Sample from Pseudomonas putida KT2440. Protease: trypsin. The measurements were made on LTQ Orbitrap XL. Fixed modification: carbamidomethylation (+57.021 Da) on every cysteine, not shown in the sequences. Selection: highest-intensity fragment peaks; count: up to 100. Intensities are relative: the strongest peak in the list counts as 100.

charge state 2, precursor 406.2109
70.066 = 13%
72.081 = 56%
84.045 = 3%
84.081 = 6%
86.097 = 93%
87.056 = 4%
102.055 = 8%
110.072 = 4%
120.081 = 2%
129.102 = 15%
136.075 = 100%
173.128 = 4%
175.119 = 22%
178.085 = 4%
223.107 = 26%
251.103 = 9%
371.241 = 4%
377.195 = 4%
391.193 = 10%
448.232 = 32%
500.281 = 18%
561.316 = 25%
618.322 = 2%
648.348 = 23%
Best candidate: YSIAMAR, probability 99%
Theoretical neutral mass: 810.4058 Da | Matched intensity: 69% | Bond coverage: 5 of 6 | From protein: Peptidyl-prolyl cis-trans isomerase (ppiB, Q88IU6) | Location: 83-89 | Organism: Pseudomonas putida
Peak identities:
mz,ion
86.10,imm L/I
136.08,imm Y
175.12,y1
223.11,a2
251.10,b2
377.20,y3
448.23,y4
561.32,y5
648.35,y6